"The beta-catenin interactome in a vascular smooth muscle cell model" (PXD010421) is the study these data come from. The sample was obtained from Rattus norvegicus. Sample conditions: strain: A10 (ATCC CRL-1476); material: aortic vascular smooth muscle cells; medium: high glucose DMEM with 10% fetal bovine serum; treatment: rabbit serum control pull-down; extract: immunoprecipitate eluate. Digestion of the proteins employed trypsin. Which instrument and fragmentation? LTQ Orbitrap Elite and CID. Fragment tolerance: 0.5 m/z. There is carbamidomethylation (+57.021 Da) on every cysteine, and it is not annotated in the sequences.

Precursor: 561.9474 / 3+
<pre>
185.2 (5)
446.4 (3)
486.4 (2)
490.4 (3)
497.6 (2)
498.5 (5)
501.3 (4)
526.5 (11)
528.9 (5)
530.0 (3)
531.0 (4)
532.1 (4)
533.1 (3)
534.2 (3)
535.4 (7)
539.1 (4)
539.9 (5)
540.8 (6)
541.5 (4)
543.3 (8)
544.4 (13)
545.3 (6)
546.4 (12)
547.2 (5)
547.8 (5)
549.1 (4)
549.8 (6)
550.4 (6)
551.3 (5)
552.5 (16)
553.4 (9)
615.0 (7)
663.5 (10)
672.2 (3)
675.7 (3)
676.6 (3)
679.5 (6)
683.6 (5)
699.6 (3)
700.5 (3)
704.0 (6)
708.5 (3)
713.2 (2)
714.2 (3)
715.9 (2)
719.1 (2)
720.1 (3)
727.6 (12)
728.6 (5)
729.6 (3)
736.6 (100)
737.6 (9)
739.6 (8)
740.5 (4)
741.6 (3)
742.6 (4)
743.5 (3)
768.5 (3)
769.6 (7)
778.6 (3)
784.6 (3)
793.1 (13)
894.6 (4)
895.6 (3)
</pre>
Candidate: none found
Neutral mass: 1682.820 Da